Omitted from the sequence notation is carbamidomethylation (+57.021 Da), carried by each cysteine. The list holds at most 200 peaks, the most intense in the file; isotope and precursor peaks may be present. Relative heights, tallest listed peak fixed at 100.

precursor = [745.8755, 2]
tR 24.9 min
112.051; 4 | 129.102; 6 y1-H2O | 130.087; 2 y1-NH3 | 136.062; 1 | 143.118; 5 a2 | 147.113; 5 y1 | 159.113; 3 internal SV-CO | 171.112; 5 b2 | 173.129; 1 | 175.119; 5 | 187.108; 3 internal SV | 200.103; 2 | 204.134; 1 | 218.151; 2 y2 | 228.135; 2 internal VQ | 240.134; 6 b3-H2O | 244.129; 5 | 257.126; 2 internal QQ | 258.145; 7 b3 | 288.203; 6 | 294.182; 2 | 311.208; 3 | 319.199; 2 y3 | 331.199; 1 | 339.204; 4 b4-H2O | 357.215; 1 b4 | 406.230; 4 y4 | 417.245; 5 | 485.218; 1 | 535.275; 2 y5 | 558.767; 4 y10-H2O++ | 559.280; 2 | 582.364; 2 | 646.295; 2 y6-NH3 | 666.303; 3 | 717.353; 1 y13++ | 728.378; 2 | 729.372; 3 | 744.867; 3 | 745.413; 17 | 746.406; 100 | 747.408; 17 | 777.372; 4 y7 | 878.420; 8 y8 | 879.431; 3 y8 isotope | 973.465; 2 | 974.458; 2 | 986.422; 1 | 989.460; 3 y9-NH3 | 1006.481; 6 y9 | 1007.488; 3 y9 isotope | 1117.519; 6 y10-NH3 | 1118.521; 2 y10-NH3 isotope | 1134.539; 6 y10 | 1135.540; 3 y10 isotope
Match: GLSVQQTNQESTAK
Conf.: 99%
Intensity explained: 37%
Backbone bonds with an ion: 12 of 13
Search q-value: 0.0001
Protein: Signal recognition particle receptor subunit alpha homolog (GL50803_0014856, A8B5J6)
Organism: Giardia intestinalis
Measured neutral mass: 1489.736 Da
Order not fixed by the main ion series: N8-Q9

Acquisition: Source organism: Giardia lamblia ATCC 50803. The sample: material: trophozoite cells; medium: TYI-S-33; strain: WB-C6; genotype: parental, metronidazole sensitive. Digestion was done with trypsin. Instrument and fragmentation method: Q Exactive Plus, HCD.